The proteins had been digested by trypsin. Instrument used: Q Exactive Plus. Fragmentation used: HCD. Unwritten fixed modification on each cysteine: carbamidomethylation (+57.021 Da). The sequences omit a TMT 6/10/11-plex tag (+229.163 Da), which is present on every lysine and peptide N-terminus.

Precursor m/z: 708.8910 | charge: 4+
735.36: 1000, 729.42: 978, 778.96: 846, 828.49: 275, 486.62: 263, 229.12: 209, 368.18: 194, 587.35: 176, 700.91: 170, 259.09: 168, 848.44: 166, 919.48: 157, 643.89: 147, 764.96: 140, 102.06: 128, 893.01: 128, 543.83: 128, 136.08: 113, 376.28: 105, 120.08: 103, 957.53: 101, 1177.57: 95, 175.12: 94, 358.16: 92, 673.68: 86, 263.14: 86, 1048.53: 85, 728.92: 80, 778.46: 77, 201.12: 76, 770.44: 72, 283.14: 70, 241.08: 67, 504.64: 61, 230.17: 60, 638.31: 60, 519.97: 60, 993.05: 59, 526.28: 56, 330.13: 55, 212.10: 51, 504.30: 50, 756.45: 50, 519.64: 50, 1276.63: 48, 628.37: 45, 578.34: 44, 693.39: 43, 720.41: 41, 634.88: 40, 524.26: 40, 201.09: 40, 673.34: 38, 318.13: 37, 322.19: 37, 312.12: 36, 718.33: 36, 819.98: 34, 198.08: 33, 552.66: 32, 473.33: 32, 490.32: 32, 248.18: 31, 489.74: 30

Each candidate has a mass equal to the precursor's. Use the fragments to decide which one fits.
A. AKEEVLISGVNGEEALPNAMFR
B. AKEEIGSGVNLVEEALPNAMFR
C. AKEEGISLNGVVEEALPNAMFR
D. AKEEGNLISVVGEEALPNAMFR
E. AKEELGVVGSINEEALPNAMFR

C
Matched b and y ions stand at 14 for A, 18 for B, 21 for C, 15 for D and 15 for E.

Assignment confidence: very strong
Peak identities: y1 (175.12) | y2 (322.19) | y4 (524.26) | y5 (638.31) | y6 (735.36) | y6 2+ (368.18) | y7 (848.44) | y8 (919.48) | y9 (1048.53) | y10 (1177.57) | y11 (1276.63) | b6 2+ (543.83) | b7 2+ (587.35) | b8 2+ (643.89) | b9 2+ (700.91) | b10 2+ (729.42) | b11 2+ (778.96) | b12 2+ (828.49) | b13 2+ (893.01) | b14 2+ (957.53) | b15 2+ (993.05) | y6-NH3 (718.33) | b7-H2O 2+ (578.34) | b8-H2O 2+ (634.88) | b10-H2O 2+ (720.41) | b11-NH3 2+ (770.44) | b12-NH3 2+ (819.98) | EA internal (201.09) | IS internal (201.12) | PN internal (212.10) | VE internal (229.12) | EE-H2O internal (241.08) | EE internal (259.09) | PNA internal (283.14) | EEA-H2O internal (312.12) | EEA internal (330.13) | VEE internal (358.16) | immonium E (102.06) | immonium F (120.08) | cleaved tag (230.17)